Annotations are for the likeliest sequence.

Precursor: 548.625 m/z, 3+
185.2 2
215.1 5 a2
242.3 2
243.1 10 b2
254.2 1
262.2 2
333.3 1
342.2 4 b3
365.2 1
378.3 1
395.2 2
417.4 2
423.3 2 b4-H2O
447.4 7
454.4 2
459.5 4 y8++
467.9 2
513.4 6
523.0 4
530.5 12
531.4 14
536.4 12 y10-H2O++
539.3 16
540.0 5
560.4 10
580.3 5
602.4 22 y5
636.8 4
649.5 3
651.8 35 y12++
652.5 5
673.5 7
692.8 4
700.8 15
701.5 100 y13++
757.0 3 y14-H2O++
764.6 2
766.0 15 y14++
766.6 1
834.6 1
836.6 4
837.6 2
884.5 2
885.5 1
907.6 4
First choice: IEVVNGDEVSR(+10)PGPR(+10)
Estimated probability: 99%
Mods: a heavy SILAC label on R11 and a heavy SILAC label on R15; Molecular formula: C56[13C]12H114N14[15N]8O24; Explained intensity: 58%; Cleavages seen: 5 of 14; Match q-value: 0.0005; Protein: Iron compound ABC transporter, iron compound-binding protein (NWMN_0581, A0A0H3K6J6); Position in protein: 266-280; Species: Staphylococcus aureus; Observed mass: 1642.853 Da

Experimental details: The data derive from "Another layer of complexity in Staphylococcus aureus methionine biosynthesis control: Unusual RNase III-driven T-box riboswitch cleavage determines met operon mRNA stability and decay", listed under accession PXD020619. Sample: Staphylococcus aureus subsp. aureus str. Newman. Sample conditions: strain: Newman; material: cells; medium: chemically defined medium without methionine; treatment: methionine addition after methionine deprivation; dose: 10 mM methionine. Proteins were subjected to digestion with trypsin. The fragment scans are low resolution (about ±0.5 m/z).